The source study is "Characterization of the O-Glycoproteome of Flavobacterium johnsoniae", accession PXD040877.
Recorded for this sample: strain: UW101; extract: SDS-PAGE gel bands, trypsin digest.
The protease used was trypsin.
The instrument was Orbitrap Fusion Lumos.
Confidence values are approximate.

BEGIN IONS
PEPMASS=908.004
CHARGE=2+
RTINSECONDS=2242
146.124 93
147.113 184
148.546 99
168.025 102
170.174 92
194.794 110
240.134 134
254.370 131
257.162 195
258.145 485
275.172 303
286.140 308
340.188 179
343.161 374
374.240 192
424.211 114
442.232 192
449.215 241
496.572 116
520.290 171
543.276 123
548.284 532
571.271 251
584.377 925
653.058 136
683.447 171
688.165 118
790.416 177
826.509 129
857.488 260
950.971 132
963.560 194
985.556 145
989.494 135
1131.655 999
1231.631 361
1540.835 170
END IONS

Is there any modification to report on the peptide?
Yes: methylation on E11.

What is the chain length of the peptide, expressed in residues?
17 residues long.

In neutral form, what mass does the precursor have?
The neutral mass is 1813.993 Da, from (m/z − 1.00728) × 2.

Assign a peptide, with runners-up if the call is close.
#1 GDLGVELPAHE(+14.02)VPLVQK - 0.90

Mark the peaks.
- 147.113: y1
- 257.162: y2-H2O
- 258.145: a3
- 275.172: y2
- 286.140: b3
- 340.188: int. ELP
- 343.161: b4
- 374.240: y3
- 442.232: b5
- 449.215: int. PAHE(+14.02)
- 543.276: a6
- 548.284: int. PAHE(+14.02)V
- 571.271: b6
- 584.377: y5
- 683.447: y6
- 826.509: y7
- 963.560: y8
- 1131.655: y10
- 1231.631: b12
- 1540.835: b15

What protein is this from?
Pyruvate kinase (Fjoh_1141, A5FKV1), residues 247 to 263.

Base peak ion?
m/z 1131.655 is identified as y10, representing the last 10 residues (PAHEVPLVQK), charge 1+.

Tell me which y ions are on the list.
y1, y2, y3, y5, y6, y7, y8 and y10.

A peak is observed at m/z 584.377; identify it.
m/z 584.377 corresponds to y5, i.e. the last 5 residues (PLVQK), charge 1+.